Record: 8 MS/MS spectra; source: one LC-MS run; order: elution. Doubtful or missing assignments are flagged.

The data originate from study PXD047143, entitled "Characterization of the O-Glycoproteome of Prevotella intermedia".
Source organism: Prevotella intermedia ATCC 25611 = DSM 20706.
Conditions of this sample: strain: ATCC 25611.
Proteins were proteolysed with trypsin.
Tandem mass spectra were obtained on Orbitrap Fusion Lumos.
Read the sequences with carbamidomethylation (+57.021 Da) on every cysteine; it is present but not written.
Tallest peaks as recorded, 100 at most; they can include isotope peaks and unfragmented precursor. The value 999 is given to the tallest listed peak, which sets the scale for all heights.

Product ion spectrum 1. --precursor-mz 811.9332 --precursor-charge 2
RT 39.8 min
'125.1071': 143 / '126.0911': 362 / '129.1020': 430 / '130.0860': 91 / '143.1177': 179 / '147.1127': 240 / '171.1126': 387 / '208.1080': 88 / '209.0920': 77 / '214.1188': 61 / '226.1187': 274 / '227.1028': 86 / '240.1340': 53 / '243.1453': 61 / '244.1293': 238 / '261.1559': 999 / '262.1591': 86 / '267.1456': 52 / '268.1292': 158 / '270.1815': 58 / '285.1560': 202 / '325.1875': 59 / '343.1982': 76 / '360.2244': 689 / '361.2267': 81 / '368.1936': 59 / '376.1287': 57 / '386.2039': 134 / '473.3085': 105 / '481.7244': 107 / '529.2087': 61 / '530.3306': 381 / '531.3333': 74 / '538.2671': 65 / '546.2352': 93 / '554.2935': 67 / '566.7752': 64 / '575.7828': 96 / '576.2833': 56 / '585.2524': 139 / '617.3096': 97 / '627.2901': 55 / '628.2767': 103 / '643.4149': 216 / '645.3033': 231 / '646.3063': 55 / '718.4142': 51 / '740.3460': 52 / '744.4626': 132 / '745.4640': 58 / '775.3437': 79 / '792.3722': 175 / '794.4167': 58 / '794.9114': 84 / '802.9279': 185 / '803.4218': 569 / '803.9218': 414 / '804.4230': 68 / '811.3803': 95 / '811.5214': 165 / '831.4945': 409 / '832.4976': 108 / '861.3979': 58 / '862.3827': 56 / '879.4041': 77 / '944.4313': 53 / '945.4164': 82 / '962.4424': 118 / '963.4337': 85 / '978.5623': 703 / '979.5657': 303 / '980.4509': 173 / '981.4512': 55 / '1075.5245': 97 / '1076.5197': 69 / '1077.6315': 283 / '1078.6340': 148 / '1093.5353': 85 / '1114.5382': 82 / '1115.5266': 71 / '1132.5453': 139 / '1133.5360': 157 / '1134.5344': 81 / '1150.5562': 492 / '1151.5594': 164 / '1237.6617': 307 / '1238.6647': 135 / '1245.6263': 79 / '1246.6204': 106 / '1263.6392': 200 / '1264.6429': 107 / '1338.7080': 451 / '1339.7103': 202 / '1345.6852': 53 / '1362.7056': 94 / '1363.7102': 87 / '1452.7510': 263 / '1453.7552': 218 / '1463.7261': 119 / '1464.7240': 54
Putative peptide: [+42.0106]-KNTCVFSTLGIVNK
Probability: 90%
Ion assignments: y1-H2O+ (129.1020), y1-NH3+ (130.0860), a1+ (143.1177), y1+ (147.1127), b1+ (171.1126), VN internal (214.1188), y2-H2O+ (243.1453), y2-NH3+ (244.1293), y2+ (261.1559), y2+ isotope (262.1591), b2-H2O+ (267.1456), b2-NH3+ (268.1292), GIV internal (270.1815), b2+ (285.1560), y3-NH3+ (343.1982), y3+ (360.2244), y3+ isotope (361.2267), b3-H2O+ (368.1936), NTC internal (376.1287), b3+ (386.2039), y4+ (473.3085), b8-H2O++ (481.7244), b4-NH3+ (529.2087), y5+ (530.3306), y5+ isotope (531.3333), b9-H2O++ (538.2671), b4+ (546.2352), b10-H2O++ (566.7752), b10++ (575.7828), b10++ isotope (576.2833), a5+ (617.3096), b5-H2O+ (627.2901), b5-NH3+ (628.2767), y6+ (643.4149), b5+ (645.3033), b5+ isotope (646.3063), y7+ (744.4626), y7+ isotope (745.4640), b6-NH3+ (775.3437), b6+ (792.3722), parent-H2O++ (802.9279), parent-NH3++ (803.4218), parent-NH3++ isotope (803.9218), parent-NH3++ 2nd isotope (804.4230), y8+ (831.4945), y8+ isotope (832.4976), b7-H2O+ (861.3979), b7-NH3+ (862.3827), b7+ (879.4041), b8-H2O+ (962.4424), b8-NH3+ (963.4337), y9+ (978.5623), y9+ isotope (979.5657), b8+ (980.4509), b8+ isotope (981.4512), b9-H2O+ (1075.5245), b9-H2O+ isotope (1076.5197), y10+ (1077.6315), y10+ isotope (1078.6340), b9+ (1093.5353), b10-H2O+ (1132.5453), b10-NH3+ (1133.5360), b10-NH3+ isotope (1134.5344), b10+ (1150.5562), b10+ isotope (1151.5594), y11+ (1237.6617), y11+ isotope (1238.6647), b11-H2O+ (1245.6263), b11-NH3+ (1246.6204), b11+ (1263.6392), b11+ isotope (1264.6429), y12+ (1338.7080), y12+ isotope (1339.7103), b12-NH3+ (1345.6852), b12+ (1362.7056), b12+ isotope (1363.7102), y13+ (1452.7510), y13+ isotope (1453.7552)

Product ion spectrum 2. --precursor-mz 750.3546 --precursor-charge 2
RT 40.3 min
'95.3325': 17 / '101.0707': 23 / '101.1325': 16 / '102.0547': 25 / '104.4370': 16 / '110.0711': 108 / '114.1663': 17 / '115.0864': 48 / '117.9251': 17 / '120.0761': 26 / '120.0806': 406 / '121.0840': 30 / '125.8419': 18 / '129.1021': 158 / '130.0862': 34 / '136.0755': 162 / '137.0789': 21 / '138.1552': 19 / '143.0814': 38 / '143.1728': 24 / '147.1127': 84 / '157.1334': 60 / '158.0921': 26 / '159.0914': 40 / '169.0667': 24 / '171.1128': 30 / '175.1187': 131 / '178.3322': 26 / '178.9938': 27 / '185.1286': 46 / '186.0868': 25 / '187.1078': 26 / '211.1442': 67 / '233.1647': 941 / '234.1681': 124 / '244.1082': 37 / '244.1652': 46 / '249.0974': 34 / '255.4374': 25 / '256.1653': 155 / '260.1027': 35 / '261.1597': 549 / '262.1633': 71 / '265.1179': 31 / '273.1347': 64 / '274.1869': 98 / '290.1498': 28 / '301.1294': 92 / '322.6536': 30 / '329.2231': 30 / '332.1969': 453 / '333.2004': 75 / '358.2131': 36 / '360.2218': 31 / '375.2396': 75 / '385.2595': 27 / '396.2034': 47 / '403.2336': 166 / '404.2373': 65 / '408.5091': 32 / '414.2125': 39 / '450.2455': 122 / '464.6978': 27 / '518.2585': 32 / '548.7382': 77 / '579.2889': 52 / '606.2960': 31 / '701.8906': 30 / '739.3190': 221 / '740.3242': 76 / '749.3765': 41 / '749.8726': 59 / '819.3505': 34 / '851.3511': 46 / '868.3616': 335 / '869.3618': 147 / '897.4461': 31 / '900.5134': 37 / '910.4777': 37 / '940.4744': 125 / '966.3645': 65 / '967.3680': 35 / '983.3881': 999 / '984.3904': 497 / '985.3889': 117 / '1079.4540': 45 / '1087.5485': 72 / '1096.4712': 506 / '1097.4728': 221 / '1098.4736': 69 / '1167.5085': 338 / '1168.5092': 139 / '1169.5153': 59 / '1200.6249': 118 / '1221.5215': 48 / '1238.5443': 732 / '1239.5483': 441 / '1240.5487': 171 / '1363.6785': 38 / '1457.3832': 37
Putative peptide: FIAALDECEFQR isolated at M+1
Probability: 99%
Ion assignments: immonium Q (101.0707), immonium E (102.0547), AA-CO internal (115.0864), immonium F (120.0806), immonium F isotope (121.0840), AA internal (143.0814), IA-CO internal (157.1334), y1-NH3+ (158.0921), y1+ (175.1187), IA internal (185.1286), a2+ (233.1647), a2+ isotope (234.1681), IAA internal (256.1653), b2+ (261.1597), b2+ isotope (262.1633), b3+ (332.1969), b3+ isotope (333.2004), a4+ (375.2396), b4+ (403.2336), b4+ isotope (404.2373), y3+ (450.2455), y8++ (548.7382), y4+ (579.2889), y5+ (739.3190), y5+ isotope (740.3242), y6+ (868.3616), y6+ isotope (869.3618), y7-NH3+ (966.3645), y7-NH3+ isotope (967.3680), y7+ (983.3881), y7+ isotope (984.3904), y7+ 2nd isotope (985.3889), y8-NH3+ (1079.4540), y8+ (1096.4712), y8+ isotope (1097.4728), y8+ 2nd isotope (1098.4736), y9+ (1167.5085), y9+ isotope (1168.5092), y9+ 2nd isotope (1169.5153), y10-NH3+ (1221.5215), y10+ (1238.5443), y10+ isotope (1239.5483), y10+ 2nd isotope (1240.5487)

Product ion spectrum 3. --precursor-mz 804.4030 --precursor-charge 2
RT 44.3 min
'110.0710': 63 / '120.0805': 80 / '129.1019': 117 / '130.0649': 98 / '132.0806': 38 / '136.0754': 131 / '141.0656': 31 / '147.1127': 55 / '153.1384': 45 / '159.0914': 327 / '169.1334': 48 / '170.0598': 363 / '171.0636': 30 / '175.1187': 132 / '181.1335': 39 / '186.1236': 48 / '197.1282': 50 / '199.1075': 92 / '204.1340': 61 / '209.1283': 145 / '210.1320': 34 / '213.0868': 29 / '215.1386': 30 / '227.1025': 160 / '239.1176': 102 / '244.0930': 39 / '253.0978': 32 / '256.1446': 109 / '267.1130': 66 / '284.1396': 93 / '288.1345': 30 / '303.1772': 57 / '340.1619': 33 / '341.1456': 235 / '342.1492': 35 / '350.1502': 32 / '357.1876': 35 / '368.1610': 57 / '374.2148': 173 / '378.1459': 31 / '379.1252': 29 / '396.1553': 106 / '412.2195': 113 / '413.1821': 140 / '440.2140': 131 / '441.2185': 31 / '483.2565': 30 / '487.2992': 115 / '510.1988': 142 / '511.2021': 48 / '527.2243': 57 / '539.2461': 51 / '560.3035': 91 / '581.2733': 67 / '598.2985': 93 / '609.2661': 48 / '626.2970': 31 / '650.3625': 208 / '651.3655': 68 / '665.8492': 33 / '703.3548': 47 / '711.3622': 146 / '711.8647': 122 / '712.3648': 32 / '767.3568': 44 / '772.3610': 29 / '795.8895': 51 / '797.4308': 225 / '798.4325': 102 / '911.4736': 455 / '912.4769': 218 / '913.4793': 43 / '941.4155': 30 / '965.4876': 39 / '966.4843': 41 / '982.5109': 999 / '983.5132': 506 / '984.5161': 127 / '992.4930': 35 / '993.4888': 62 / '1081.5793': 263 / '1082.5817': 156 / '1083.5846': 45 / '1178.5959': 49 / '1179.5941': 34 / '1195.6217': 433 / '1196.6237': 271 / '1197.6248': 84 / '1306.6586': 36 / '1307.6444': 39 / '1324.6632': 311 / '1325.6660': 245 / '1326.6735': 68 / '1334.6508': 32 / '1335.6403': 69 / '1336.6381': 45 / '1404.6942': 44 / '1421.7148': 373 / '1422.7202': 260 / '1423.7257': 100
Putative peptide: WPENVANFYIAQR
Probability: 99%
Ion assignments: immonium F (120.0805), immonium Y (136.0754), immonium W (159.0914), y1+ (175.1187), PE-CO internal (199.1075), PE internal (227.1025), EN internal (244.0930), a2+ (256.1446), b2+ (284.1396), y2+ (303.1772), PEN internal (341.1456), PEN internal isotope (342.1492), y3-NH3+ (357.1876), y3+ (374.2148), b3+ (413.1821), PENV internal (440.2140), PENV internal isotope (441.2185), y4+ (487.2992), b4-NH3+ (510.1988), b4-NH3+ isotope (511.2021), b4+ (527.2243), a5+ (598.2985), b5-NH3+ (609.2661), b5+ (626.2970), y5+ (650.3625), y5+ isotope (651.3655), y12++ (711.3622), y12++ isotope (711.8647), y12++ 2nd isotope (712.3648), parent-NH3++ (795.8895), y6+ (797.4308), y6+ isotope (798.4325), y7+ (911.4736), y7+ isotope (912.4769), y7+ 2nd isotope (913.4793), b8-NH3+ (941.4155), y8-NH3+ (965.4876), y8-NH3+ isotope (966.4843), y8+ (982.5109), y8+ isotope (983.5132), y8+ 2nd isotope (984.5161), y9+ (1081.5793), y9+ isotope (1082.5817), y9+ 2nd isotope (1083.5846), y10-NH3+ (1178.5959), y10-NH3+ isotope (1179.5941), y10+ (1195.6217), y10+ isotope (1196.6237), y10+ 2nd isotope (1197.6248), y11-H2O+ (1306.6586), y11-NH3+ (1307.6444), y11+ (1324.6632), y11+ isotope (1325.6660), y11+ 2nd isotope (1326.6735), y12-NH3+ (1404.6942), y12+ (1421.7148), y12+ isotope (1422.7202), y12+ 2nd isotope (1423.7257)

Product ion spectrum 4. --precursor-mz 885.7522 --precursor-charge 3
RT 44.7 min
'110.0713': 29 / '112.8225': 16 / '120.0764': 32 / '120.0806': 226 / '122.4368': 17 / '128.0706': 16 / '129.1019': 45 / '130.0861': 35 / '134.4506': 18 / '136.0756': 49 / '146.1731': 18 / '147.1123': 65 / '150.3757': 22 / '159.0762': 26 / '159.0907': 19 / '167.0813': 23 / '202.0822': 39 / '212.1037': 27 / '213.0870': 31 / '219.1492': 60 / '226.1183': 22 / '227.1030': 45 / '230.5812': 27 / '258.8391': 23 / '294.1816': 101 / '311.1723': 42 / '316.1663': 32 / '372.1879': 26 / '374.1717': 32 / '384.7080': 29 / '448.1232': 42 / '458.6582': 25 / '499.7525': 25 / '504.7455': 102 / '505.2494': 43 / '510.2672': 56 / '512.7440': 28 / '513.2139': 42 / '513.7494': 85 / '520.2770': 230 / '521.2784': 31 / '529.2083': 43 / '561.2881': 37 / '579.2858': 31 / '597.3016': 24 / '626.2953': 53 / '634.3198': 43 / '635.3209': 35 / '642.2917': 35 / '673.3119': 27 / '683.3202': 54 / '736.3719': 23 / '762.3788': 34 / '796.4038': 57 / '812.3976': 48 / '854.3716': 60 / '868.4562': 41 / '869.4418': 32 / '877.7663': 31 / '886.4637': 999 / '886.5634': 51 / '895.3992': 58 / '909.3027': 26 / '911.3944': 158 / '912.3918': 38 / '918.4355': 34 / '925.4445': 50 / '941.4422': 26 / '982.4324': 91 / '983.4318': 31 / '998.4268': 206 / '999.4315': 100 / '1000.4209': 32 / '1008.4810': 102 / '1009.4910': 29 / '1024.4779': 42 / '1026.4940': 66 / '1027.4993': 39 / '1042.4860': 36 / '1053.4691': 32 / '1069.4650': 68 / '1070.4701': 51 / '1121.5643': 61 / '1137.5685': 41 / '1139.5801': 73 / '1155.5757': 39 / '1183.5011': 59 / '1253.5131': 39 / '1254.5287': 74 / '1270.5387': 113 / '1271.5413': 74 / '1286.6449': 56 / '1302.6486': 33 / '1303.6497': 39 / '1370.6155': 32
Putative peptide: VM[+15.9949]HELGIETLFVSNASGGM[+31.9898]NPEFK
Probability: 85%
Ion assignments: immonium H (110.0713), immonium F (120.0806), y1-H2O+ (129.1019), y1-NH3+ (130.0861), y1+ (147.1123), AS internal (159.0762), SN internal (202.0822), NP internal (212.1037), PE internal (227.1030), y2+ (294.1816), VSNA internal (372.1879), PEF internal (374.1717), b9-H2O++ (504.7455), b9-H2O++ isotope (505.2494), b4+ (513.2139), b9++ (513.7494), y4+ (520.2770), y4+ isotope (521.2784), b10-H2O++ (561.2881), b5+ (626.2953), y5+ (634.3198), y5+ isotope (635.3209), b6+ (683.3202), b7+ (796.4038), y7+ (854.3716), y8+ (911.3944), y8+ isotope (912.3918), b8+ (925.4445), y9+ (998.4268), y9+ isotope (999.4315), b9-H2O+ (1008.4810), b9-H2O+ isotope (1009.4910), b9+ (1026.4940), b9+ isotope (1027.4993), y10+ (1069.4650), y10+ isotope (1070.4701), b10-H2O+ (1121.5643), b10+ (1139.5801), y11+ (1183.5011), y12-NH3+ (1253.5131), y12+ (1270.5387), y12+ isotope (1271.5413), b11+ (1286.6449)

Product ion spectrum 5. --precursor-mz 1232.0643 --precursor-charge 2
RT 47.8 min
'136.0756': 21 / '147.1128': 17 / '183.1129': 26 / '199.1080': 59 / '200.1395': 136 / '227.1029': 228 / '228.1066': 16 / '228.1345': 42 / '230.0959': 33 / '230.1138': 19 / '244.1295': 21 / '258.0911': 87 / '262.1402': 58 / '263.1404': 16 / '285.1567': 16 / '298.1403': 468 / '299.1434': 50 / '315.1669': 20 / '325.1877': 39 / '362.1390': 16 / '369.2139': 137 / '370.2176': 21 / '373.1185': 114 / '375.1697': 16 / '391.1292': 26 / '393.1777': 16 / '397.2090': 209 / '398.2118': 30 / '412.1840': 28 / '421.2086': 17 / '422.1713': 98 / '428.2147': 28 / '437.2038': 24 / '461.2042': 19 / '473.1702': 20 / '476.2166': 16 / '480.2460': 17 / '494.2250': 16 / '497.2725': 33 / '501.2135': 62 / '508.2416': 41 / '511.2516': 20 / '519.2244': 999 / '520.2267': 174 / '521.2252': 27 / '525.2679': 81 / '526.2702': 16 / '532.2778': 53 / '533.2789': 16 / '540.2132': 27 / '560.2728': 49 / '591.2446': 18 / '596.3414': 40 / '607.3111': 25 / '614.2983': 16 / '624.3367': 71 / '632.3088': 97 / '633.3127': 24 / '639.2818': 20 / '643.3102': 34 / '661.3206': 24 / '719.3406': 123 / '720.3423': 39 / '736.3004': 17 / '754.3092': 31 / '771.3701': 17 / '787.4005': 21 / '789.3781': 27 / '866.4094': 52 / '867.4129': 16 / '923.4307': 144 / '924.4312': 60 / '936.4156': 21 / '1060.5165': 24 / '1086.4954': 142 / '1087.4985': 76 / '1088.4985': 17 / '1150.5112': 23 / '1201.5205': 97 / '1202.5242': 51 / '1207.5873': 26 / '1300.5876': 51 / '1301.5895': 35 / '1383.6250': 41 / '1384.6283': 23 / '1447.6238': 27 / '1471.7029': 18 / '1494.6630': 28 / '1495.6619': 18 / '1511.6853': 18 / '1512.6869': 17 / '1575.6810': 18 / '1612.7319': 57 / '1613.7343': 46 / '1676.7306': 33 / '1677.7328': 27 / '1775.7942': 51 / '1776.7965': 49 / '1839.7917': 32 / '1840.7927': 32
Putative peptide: NLPEAVYTQM[+15.9949]VDYGFSLPCDK
Probability: 99%
Ion assignments: immonium Y (136.0756), y1+ (147.1128), PE-CO internal (199.1080), a2+ (200.1395), PE internal (227.1029), PE internal isotope (228.1066), b2+ (228.1345), PC-CO internal (230.0959), TQ internal (230.1138), y2-H2O+ (244.1295), PC internal (258.0911), y2+ (262.1402), VY internal (263.1404), PEA internal (298.1403), PEA internal isotope (299.1434), b3+ (325.1877), M[+15.9949]VD internal (362.1390), PCD internal (373.1185), QM[+15.9949]V internal (375.1697), YTQ internal (393.1777), PEAV internal (397.2090), PEAV internal isotope (398.2118), y3+ (422.1713), b4-NH3+ (437.2038), TQM[+15.9949]V internal (476.2166), a5+ (497.2725), y4-H2O+ (501.2135), b5-NH3+ (508.2416), y4+ (519.2244), y4+ isotope (520.2267), y4+ 2nd isotope (521.2252), b5+ (525.2679), b5+ isotope (526.2702), YTQM[+15.9949] internal (540.2132), PEAVY internal (560.2728), a6+ (596.3414), b6-NH3+ (607.3111), y5-H2O+ (614.2983), b6+ (624.3367), y5+ (632.3088), y5+ isotope (633.3127), PEAVYT internal (661.3206), y6+ (719.3406), y6+ isotope (720.3423), b7+ (787.4005), y7+ (866.4094), y7+ isotope (867.4129), y8+ (923.4307), y8+ isotope (924.4312), y9+ (1086.4954), y9+ isotope (1087.4985), y9+ 2nd isotope (1088.4985), y10+ (1201.5205), y10+ isotope (1202.5242), y11+ (1300.5876), y11+ isotope (1301.5895), y12-CH4SO+ (1383.6250), y12-CH4SO+ isotope (1384.6283), y12+ (1447.6238), y13-CH4SO+ (1511.6853), y13-CH4SO+ isotope (1512.6869), y13+ (1575.6810), y14-CH4SO+ (1612.7319), y14-CH4SO+ isotope (1613.7343), y14+ (1676.7306), y14+ isotope (1677.7328), y15-CH4SO+ (1775.7942), y15-CH4SO+ isotope (1776.7965), y15+ (1839.7917), y15+ isotope (1840.7927)

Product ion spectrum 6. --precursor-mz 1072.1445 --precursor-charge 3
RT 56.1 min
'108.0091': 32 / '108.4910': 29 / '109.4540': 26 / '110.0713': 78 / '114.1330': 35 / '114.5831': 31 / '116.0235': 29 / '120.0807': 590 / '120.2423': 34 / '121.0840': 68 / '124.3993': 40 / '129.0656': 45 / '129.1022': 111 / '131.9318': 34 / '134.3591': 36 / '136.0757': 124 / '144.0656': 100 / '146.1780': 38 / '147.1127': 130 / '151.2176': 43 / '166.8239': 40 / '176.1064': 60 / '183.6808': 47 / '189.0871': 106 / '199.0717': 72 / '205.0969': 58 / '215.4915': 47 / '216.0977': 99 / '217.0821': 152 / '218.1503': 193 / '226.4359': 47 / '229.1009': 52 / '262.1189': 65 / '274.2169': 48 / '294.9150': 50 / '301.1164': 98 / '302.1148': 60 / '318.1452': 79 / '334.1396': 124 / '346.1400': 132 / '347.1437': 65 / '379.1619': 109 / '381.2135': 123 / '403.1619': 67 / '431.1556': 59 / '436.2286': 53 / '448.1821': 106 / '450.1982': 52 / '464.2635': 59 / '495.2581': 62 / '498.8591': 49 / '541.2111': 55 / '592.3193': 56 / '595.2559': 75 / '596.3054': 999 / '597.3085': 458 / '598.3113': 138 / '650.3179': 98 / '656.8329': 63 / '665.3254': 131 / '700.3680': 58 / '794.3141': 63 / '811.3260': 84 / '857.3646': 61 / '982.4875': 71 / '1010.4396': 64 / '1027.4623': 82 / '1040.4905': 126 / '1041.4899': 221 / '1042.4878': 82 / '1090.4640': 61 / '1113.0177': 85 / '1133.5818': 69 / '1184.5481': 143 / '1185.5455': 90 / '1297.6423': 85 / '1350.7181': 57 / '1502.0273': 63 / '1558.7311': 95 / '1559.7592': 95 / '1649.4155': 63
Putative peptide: DTFGENFIGVGIHQFNDSDPM[+15.9949]FFSNYAK isolated at M+1
Probability: 30%
Lower-ranked matches: DTFGENFIGVGIHQFN[+0.9840]DSDPM[+15.9949]FFSNYAK (20%); DTFGENFIGVGIHQ[+0.9840]FNDSDPM[+15.9949]FFSNYAK (5%)
Ion assignments for the leading candidate: immonium H (110.0713), immonium F (120.0807), immonium F isotope (121.0840), y1-H2O+ (129.1022), immonium Y (136.0757), y1+ (147.1127), a2+ (189.0871), b2-H2O+ (199.0717), b2+ (217.0821), y2+ (218.1503), GEN internal (301.1164), FGE internal (334.1396), b3-H2O+ (346.1400), b3-H2O+ isotope (347.1437), y3+ (381.2135), b4-H2O+ (403.1619), GIHQ internal (436.2286), FGEN internal (448.1821), y4+ (495.2581), b7+ (811.3260)

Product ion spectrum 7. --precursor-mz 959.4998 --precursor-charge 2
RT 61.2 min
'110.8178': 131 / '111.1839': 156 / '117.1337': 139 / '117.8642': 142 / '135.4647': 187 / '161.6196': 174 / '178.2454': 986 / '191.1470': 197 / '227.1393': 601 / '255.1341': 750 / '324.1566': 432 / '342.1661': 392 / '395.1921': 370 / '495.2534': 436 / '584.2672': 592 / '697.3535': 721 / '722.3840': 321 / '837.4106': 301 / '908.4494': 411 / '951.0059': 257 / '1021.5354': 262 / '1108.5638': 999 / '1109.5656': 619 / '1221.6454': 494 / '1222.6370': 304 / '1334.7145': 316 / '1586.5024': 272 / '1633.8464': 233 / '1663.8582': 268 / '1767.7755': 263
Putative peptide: [+26.0157]-VESAGNLLSIADNLSNFK
Probability: 45%
Lower-ranked matches: [+26.0157]-VESAGNLLSLADNLSNFK (45%)
Ion assignments for the leading candidate: a2+ (227.1393), b2+ (255.1341), b3-H2O+ (324.1566), b3+ (342.1661), b4-H2O+ (395.1921), y4+ (495.2534), b6+ (584.2672), b7+ (697.3535), y6+ (722.3840), y7+ (837.4106), y8+ (908.4494), y9+ (1021.5354), y10+ (1108.5638), y10+ isotope (1109.5656), y11+ (1221.6454), y16+ (1663.8582)

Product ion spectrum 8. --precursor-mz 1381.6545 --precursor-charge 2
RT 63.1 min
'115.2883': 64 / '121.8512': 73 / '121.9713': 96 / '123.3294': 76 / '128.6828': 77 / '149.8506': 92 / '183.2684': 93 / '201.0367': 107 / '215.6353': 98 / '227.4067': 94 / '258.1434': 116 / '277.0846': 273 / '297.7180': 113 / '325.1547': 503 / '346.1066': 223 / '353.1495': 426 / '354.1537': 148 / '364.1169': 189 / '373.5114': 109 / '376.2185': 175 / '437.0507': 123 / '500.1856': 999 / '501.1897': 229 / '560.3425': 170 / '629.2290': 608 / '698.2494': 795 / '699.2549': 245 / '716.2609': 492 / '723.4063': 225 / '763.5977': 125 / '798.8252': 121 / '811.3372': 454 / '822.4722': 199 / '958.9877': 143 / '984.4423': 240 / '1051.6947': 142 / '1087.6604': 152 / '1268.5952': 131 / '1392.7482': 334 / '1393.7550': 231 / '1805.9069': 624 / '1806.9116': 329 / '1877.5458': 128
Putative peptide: [+26.0157]-YYM[+15.9949]ESIQPDSNPTCLVVYALTQK
Probability: 40%
Ion assignments: y2-NH3+ (258.1434), M[+15.9949]E internal (277.0846), a2+ (325.1547), M[+15.9949]ES-H2O internal (346.1066), b2+ (353.1495), b2+ isotope (354.1537), M[+15.9949]ES internal (364.1169), y3+ (376.2185), b3+ (500.1856), b3+ isotope (501.1897), y5+ (560.3425), b4+ (629.2290), b5-H2O+ (698.2494), b5-H2O+ isotope (699.2549), b5+ (716.2609), y6+ (723.4063), b6-H2O+ (811.3372), y7+ (822.4722), y17-NH3++ (958.9877), y12+ (1392.7482), y12+ isotope (1393.7550), y16+ (1805.9069), y16+ isotope (1806.9116)